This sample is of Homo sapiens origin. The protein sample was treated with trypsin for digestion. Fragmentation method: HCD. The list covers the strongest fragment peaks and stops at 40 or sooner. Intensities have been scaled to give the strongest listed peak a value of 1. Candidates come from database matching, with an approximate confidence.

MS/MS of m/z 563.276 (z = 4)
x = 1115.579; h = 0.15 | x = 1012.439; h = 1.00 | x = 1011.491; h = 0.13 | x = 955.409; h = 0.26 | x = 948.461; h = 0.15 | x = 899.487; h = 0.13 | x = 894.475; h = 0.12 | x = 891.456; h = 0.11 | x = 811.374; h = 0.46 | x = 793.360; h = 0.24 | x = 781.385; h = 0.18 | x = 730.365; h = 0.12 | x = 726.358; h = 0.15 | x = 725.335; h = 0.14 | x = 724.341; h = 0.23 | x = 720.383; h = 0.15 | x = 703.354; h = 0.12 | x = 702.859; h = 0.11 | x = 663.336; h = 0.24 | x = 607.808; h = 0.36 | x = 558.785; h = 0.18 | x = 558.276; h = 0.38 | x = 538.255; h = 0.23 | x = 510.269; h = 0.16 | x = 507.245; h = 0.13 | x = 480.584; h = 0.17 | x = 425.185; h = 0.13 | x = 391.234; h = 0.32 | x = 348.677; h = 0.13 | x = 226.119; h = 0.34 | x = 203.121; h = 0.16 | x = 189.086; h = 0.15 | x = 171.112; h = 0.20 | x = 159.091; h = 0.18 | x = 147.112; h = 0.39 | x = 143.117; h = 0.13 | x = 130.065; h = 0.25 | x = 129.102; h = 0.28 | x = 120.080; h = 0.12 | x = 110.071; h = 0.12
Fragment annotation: 147.112 = y1, 391.234 = y3, 899.487 = y8, 558.276 = y10++, 607.808 = y11++, 480.584 = y13+++, 425.185 = b4, 538.255 = b5, 724.341 = b6, 811.374 = b7, 129.102 = y1-H2O, 1011.491 = y9-NH3, 663.336 = y12-NH3++, 793.360 = b7-H2O, 510.269 = a5, 558.785 = precursor-H2O++++, 226.119 = internal PQ, 110.071 = imm. H, 120.080 = imm. F, 159.091 = imm. W
Sequence: GETHLWSPQVSEDGKAHPFK
How sure: probable
PTMs: none
Elemental formula: C101H148N28O31
Calculated monoisotopic mass: 2249.0865 Da
Matched intensity: 55%
Bonds covered: 9 of 19
Order taken from the database: G1-H4, P8-Q9, S11-E12, D13-H17, P18-F19